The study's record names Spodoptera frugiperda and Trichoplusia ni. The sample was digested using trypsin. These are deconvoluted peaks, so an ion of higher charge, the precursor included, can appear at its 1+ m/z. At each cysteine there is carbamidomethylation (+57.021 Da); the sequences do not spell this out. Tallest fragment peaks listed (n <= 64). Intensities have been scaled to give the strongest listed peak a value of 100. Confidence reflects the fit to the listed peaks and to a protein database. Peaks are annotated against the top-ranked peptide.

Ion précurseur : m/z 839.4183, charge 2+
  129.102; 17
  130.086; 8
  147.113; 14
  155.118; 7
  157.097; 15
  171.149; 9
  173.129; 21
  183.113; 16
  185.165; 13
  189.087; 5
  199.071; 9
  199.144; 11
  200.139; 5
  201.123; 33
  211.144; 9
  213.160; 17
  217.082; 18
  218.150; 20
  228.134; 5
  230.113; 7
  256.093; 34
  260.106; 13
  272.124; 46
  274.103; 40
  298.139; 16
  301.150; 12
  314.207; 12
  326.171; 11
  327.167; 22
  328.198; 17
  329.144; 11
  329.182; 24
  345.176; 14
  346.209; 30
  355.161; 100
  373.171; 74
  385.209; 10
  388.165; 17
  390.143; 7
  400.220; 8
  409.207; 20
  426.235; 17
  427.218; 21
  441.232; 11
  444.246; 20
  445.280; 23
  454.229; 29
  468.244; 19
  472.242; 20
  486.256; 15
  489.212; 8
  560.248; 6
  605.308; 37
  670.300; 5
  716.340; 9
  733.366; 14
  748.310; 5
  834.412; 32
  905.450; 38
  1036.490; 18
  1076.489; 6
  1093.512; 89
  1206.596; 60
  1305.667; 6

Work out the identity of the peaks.
* 129.102 = a2
* 130.086 = y1-NH3
* 147.113 = y1
* 157.097 = b2
* 185.165 = int VL-CO
* 189.087 = int DT-CO
* 199.071 = int DT-H2O
* 200.139 = y2-H2O
* 201.123 = y2-NH3
* 213.160 = int VL
* 217.082 = int DT
* 218.150 = y2
* 228.134 = int VQ
* 230.113 = int TQ
* 256.093 = int GDT-H2O
* 260.106 = int CV
* 272.124 = b3
* 274.103 = int GDT
* 301.150 = int ATQ
* 314.207 = int TVL
* 328.198 = y3-H2O
* 329.182 = y3-NH3
* 345.176 = a4
* 346.209 = y3
* 355.161 = b4-H2O
* 373.171 = b4
* 388.165 = int QCV
* 390.143 = int TQC
* 444.246 = a5
* 445.280 = y4
* 454.229 = b5-H2O
* 472.242 = b5
* 489.212 = int TQCV
* 605.308 = y5
* 716.340 = y6-NH3
* 733.366 = y6
* 834.412 = y7
* 905.450 = y8
* 1036.490 = y9
* 1076.489 = y10-NH3
* 1093.512 = y10
* 1206.596 = y11
* 1305.667 = y12

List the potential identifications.
VGDTVLGMATQCVQAK
Probability: 0.99
Alternatives: none close

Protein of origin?
Protein argonaute-1 (LOC118278456, A0A0K0K6W5, Spodoptera frugiperda), residues 587 to 602; it is shared, with other genes numbering 1.

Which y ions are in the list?
y1, y2, y3, y4, y5, y6, y7, y8, y9, y10, y11 and y12.

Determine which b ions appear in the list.
b2, b3, b4 and b5.